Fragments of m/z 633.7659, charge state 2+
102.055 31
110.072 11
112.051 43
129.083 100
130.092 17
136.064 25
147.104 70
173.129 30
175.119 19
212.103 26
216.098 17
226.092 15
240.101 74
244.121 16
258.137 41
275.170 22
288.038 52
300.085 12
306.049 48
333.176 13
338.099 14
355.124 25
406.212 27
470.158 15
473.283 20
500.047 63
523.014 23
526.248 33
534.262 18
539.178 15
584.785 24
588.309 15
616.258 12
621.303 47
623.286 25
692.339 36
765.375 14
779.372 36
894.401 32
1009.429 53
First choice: EQDDSASQMQK, probability 99%
Bond coverage: 7 of 10
Protein's organism: Gallus gallus
Order not shown by the fragments: E1-Q2, S7-Q8, Q10-K11
Matched peaks: b2-18 = 240.101 | y9 = 1009.429 | y5 = 621.303 | y6 = 692.339 | y7 = 779.372 | y8 = 894.401 | a1 = 102.055 | y3 = 406.212 | b3-18 = 355.124 | y2 = 275.170 | b4-18 = 470.158

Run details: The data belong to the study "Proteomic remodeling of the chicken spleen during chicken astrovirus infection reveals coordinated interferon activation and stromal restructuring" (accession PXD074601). Organism: Gallus gallus. The study asks how chicken astrovirus infection, linked to white chick syndrome, changes the spleen proteome. Twenty-one-day-old specific-pathogen-free White Leghorn chickens were orally infected with the virus or given PBS, and spleens taken 4 days later were compared by label-free quantitative proteomics and integrated with earlier RNA-seq data. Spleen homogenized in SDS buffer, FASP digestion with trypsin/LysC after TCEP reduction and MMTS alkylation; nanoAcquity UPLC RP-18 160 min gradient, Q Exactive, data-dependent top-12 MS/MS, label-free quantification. The sample: strain: specific-pathogen-free White Leghorn; material: spleen; time: 4 days post-infection. Peptides were generated by digestion with trypsin. Source instrument: Q Exactive.